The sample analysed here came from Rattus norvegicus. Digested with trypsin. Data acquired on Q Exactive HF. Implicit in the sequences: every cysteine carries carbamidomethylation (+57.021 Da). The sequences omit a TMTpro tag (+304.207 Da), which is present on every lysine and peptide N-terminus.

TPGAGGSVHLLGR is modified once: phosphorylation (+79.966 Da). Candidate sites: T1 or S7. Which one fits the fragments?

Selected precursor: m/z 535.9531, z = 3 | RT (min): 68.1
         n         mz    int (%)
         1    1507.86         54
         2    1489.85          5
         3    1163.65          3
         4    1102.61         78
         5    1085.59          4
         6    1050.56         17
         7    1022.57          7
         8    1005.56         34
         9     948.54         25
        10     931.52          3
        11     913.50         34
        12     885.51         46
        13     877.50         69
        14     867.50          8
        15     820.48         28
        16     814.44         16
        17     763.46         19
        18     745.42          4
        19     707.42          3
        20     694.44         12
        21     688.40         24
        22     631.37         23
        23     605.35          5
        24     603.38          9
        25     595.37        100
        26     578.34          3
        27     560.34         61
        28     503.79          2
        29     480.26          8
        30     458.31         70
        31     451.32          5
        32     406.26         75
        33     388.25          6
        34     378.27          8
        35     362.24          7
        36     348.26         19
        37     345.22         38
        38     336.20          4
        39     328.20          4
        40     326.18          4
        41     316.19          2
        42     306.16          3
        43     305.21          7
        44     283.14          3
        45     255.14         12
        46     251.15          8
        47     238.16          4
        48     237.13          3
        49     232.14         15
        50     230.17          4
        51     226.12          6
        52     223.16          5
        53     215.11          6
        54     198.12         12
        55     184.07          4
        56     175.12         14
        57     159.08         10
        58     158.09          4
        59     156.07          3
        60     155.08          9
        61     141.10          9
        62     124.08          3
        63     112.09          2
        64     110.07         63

The site turns out to be S7: TPGAGGS(ph)VHLLGR. Putting the modification on S7 matches b1 at 406.26, b3 at 560.34 and b5 at 688.40; putting it on T1 does not.

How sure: 99%
Peak annotations:
- 110.07: H immonium
- 112.09: R-NH3 immonium
- 155.08: internal PG
- 158.09: y1-NH3
- 175.12: y1
- 215.11: y2-NH3
- 223.16: internal HL-CO
- 226.12: internal PGA
- 232.14: y2
- 237.13: internal VH
- 251.15: internal HL
- 283.14: internal PGAG
- 305.21: tag ion
- 328.20: y3-NH3
- 345.22: y3
- 378.27: a1
- 406.26: b1
- 458.31: y4
- 560.34: b3
- 578.34: y5-NH3
- 595.37: y5
- 603.38: a4
- 631.37: b4
- 688.40: b5
- 694.44: y6
- 745.42: b6
- 763.46: y7-H3PO4
- 814.44: b7-H3PO4
- 820.48: y8-H3PO4
- 877.50: y9-H3PO4
- 913.50: b8-H3PO4
- 948.54: y10-H3PO4
- 1005.56: y11-H3PO4
- 1050.56: b9-H3PO4
- 1102.61: y12-H3PO4
- 1163.65: b10-H3PO4